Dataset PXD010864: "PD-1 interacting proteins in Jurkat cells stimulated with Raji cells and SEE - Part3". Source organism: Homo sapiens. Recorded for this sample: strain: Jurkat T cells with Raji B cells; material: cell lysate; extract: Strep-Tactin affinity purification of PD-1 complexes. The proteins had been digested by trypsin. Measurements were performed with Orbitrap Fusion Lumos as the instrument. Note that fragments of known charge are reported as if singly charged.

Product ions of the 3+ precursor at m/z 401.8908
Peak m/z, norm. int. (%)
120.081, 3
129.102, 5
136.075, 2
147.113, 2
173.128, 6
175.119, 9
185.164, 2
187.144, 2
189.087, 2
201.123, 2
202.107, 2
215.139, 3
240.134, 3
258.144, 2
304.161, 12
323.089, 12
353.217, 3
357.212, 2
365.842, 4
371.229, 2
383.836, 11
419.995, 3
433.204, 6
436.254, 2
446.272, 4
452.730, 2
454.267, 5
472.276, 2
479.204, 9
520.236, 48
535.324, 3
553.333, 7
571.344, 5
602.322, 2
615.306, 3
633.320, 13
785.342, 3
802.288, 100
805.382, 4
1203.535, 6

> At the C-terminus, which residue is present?
Arginine, symbol R.

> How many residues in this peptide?
10 residues long.

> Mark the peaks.
175.119 -> y1+ +R, 304.161 -> y2+ +E, 433.204 -> y3+ +E, 520.236 -> y4+ +S, 633.320 -> y5+ +L, 258.144 -> b2+ +EK, 371.229 -> b3+ +L, 472.276 -> b4+ +T, 571.344 -> b5+ +V, 615.306 -> y5-H2O+, 240.134 -> b2-H2O+, 353.217 -> b3-H2O+, 454.267 -> b4-H2O+, 553.333 -> b5-H2O+

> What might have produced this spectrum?
EKLTVLSEER
ID confidence: 99%

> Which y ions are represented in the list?
y1, y2, y3, y4 and y5.

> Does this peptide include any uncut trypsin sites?
1 in total, after K2.

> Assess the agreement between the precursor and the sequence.
Against the calculated m/z of 401.8908, the error is -0.1 ppm.

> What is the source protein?
Spectrin alpha chain, non-erythrocytic 1 (SPTAN1, Q13813), residues 440 to 449.